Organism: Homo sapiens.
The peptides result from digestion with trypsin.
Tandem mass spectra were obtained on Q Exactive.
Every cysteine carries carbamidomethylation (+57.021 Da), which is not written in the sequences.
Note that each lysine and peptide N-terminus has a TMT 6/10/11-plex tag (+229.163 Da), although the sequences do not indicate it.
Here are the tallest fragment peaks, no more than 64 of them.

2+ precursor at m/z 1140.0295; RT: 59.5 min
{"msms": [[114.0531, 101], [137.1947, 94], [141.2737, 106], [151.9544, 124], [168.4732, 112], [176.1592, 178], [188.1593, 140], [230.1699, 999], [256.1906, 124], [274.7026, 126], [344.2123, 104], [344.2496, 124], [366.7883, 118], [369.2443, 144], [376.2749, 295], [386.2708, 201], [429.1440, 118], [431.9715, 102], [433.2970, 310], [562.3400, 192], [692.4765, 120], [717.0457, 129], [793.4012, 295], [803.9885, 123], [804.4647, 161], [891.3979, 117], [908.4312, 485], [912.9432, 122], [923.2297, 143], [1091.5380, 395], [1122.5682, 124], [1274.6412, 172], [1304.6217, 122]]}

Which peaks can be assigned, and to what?
y1 376.2749, y2 433.2970, y3 562.3400, y5 804.4647, b1 386.2708, b4 793.4012, b5 908.4312, b5-NH3 891.3979, tag ion 230.1699

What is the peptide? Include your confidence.
1. RYEDDGIS(ph)DDEIEGK: 99%